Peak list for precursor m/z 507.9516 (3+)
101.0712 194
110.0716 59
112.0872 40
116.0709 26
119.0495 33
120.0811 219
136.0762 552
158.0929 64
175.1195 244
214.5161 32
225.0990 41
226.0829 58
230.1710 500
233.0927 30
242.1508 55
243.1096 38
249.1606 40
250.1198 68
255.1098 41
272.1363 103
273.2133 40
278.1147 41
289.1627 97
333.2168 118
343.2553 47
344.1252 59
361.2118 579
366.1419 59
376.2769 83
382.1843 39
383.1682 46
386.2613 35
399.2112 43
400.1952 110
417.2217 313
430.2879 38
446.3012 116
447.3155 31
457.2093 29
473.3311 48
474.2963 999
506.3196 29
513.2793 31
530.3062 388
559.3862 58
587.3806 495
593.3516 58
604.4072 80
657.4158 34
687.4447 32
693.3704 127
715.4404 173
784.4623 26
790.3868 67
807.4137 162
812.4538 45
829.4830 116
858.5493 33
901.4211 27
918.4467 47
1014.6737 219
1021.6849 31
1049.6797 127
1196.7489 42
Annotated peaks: immonium Q = 101.0712, immonium R-17 = 112.0872, immonium Y = 136.0762, y1-17 = 158.0929, y1 = 175.1195, tag ion = 230.1710, int(LQ) = 242.1508, int(QN) = 243.1096, int(NY-28) = 250.1198, y2-17 = 272.1363, int(NY) = 278.1147, y2 = 289.1627, a1 = 333.2168, b1 = 361.2118, y3-18 = 399.2112, y3-17 = 400.1952, y3 = 417.2217, a2 = 446.3012, b2 = 474.2963, y4-17 = 513.2793, y4 = 530.3062, a3 = 559.3862, b3 = 587.3806, a4 = 687.4447, y5 = 693.3704, b4 = 715.4404, y6-17 = 790.3868, y6 = 807.4137, b5-17 = 812.4538, b5 = 829.4830, y7-17 = 918.4467
Possible sequences:
1. [+229.1629]-MLLQNYLQNR	99%
Modified residues: a TMT 6/10/11-plex tag on the N-terminus | Elemental formula: C64[13C]4H113N18[15N]O18S | Theoretical neutral mass: 1520.8336 Da | Mass error: -0.4 ppm | Explained intensity: 77% | Bond coverage: 9 of 9 | Protein: Inositol 1,4,5-trisphosphate-gated calcium channel ITPR3 (ITPR3, Q14573) | Residues whose order the peaks leave open: none

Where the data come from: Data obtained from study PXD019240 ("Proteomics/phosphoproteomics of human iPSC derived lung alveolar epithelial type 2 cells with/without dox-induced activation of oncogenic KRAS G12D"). Species: Homo sapiens. Experimental condition: strain: iPSC line with NKX2-1 GFP and SFTPC tdTomato reporters; material: iPSC-derived alveolar epithelial type 2 cells; genotype: doxycycline-inducible KRAS G12D in AAVS1; extract: whole proteome; tmt mix: doxycycline vs vehicle. Digestion of the proteins employed trypsin. MS instrument: Q Exactive HF-X. Processing: isotope clusters collapsed and converted to charge 1; other peaks left as measured.